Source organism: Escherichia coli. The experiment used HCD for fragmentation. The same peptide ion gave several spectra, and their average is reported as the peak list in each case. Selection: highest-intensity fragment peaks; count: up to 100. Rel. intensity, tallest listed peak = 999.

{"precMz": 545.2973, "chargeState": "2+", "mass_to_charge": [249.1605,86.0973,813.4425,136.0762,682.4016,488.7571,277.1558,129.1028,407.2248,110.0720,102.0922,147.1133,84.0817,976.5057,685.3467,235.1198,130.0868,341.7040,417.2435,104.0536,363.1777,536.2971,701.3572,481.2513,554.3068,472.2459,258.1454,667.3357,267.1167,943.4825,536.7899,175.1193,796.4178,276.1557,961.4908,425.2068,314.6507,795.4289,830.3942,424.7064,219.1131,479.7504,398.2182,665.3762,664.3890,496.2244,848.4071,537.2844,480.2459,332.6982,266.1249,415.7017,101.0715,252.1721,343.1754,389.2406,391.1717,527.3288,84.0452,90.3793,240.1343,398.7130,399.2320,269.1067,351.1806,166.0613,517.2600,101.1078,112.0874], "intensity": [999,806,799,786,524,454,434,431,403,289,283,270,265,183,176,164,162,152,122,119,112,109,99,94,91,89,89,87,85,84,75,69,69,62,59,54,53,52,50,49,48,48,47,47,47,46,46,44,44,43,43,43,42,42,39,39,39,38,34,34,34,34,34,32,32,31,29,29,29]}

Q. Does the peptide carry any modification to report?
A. Modifications to report: none.

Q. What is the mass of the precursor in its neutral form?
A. Evaluating 2 × (m/z − 1.00728) gives 1088.580 Da.

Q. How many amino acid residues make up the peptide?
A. It has 8 residues.

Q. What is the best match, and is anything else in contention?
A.
1. LYMHRIEK [confident]

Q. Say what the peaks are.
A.
ion	m/z
a2	249.1605
imm(L/I)	86.0973
y6	813.4425
imm(Y)	136.0762
y5	682.4016
y7++	488.7571
b2	277.1558
y1-H2O	129.1028
y6++	407.2248
imm(H)	110.0720
y1	147.1133
imm(K-NH3)	84.0817
y7	976.5057
y1-NH3	130.0868
y5++	341.7040
imm(M)	104.0536
parent-H2O++	536.2971
b5	701.3572
b7++	472.2459
y2-H2O	258.1454
b7	943.4825
parent-NH3++	536.7899
y2	276.1557
internal MHR	425.2068
y6-H2O	795.4289
y7-H2O++	479.7504
y6-H2O++	398.2182
y5-NH3	665.3762
y5-H2O	664.3890
parent-NH3++ isotope	537.2844
y7-NH3++	480.2459
y5-H2O++	332.6982
y3	389.2406
y4-H2O	527.3288
imm(E-H2O)	84.0452
y6-H2O++ isotope	398.7130
internal RIE	399.2320
internal MH	269.1067
b5++	351.1806
imm(K)	101.1078
imm(R-NH3)	112.0874

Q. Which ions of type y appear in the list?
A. y1, y2, y3, y5, y6 and y7.

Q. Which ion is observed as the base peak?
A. The peak at m/z 249.1605 belongs to a2, i.e. the first 2 residues (LY), charge 1+, minus CO.